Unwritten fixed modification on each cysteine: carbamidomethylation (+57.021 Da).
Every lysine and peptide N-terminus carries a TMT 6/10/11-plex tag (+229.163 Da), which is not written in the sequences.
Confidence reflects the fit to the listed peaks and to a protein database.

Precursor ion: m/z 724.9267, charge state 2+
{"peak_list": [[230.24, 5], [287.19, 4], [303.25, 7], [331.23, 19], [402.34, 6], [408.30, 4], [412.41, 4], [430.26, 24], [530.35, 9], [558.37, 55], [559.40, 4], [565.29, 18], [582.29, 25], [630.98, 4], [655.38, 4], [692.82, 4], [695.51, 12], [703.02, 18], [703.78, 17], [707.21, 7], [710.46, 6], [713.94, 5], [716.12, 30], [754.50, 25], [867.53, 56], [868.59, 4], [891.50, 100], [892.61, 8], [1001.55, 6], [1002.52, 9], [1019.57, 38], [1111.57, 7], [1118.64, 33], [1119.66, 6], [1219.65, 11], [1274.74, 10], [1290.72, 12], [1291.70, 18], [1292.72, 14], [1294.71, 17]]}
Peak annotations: [(303.25, "a1+"), (331.23, "b1+"), (402.34, "a2+"), (412.41, "b2-H2O+"), (430.26, "b2+"), (530.35, "a3+"), (558.37, "b3+"), (559.40, "b3+ isotope"), (565.29, "y4-NH3+"), (582.29, "y4+"), (655.38, "b4+"), (695.51, "y5+"), (716.12, "parent-H2O++"), (754.50, "b5+"), (867.53, "b6+"), (868.59, "b6+ isotope"), (891.50, "y7+"), (892.61, "y7+ isotope"), (1001.55, "y8-H2O+"), (1002.52, "y8-NH3+"), (1019.57, "y8+"), (1111.57, "b8+"), (1118.64, "y9+"), (1119.66, "y9+ isotope"), (1274.74, "b9+")]
Peptide: TVQPVLPFYR
ID confidence: 0.99
Close rivals: none close
PTMs: only the fixed ones
Calculated monoisotopic mass: 1447.8390 Da
Intensity explained: 78%
Cleavages seen: 8 of 9
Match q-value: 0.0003
Protein: Zinc finger protein basonuclin-1 (BNC1, Q01954)
Protein's organism: Homo sapiens
Measured neutral mass: 1447.839 Da

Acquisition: The biological source of the sample is Homo sapiens. The sample: fraction: 17. The peptides come from proteins digested with trypsin. Fragmentation: CID; instrument: Orbitrap Fusion Lumos. Fragment masses are of low resolution, good to about 0.5 m/z.